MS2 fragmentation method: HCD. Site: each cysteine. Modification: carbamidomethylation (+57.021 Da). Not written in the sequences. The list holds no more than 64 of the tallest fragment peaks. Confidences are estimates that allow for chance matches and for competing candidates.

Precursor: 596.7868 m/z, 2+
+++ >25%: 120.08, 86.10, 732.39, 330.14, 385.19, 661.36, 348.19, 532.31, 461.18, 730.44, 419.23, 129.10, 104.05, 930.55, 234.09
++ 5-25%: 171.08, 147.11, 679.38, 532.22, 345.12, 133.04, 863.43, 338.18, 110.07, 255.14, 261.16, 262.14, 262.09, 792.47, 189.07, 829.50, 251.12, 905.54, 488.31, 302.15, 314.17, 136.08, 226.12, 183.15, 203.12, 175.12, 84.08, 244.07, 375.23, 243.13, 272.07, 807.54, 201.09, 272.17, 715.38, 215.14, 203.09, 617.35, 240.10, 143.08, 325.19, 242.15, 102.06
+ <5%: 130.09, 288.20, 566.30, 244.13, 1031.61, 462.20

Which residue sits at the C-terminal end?
K, that is, lysine.

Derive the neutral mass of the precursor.
Neutral mass: 1191.559 Da; formula: (m/z − 1.00728) × 2.

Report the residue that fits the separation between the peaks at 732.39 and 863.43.
The spacing of 131.04 matches methionine (M), whose residue mass is 131.04.

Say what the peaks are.
147.11 y1 +K, 261.16 y2 +N, 348.19 y3 +S, 419.23 y4 +A, 532.31 y5 +L, 661.36 y6 +E, 732.39 y7 +A, 863.43 y8 +M, 330.14 b3 +[-17.0265]-QAF, 461.18 b4 +M, 532.22 b5 +A, 129.10 y1-18, 130.09 y1-17, 244.13 y2-17, 302.15 a3, 201.09 int AE, 203.09 int MA, 215.14 int EL-28, 243.13 int EL, 314.17 int AEL, 84.08 immonium K-17, 86.10 immonium L/I, 102.06 immonium E, 104.05 immonium M, 120.08 immonium F

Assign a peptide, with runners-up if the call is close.
[-17.0265]-QAFMAELASNK [very high, 99%]
Apparently also in the isolation window: CTTVLELLDK/2 at m/z 596.32, with 262.09 b2, 262.14 y2, 375.23 y3, 488.31 y4, 617.35 y5, 730.44 y6, 829.50 y7, 930.55 y8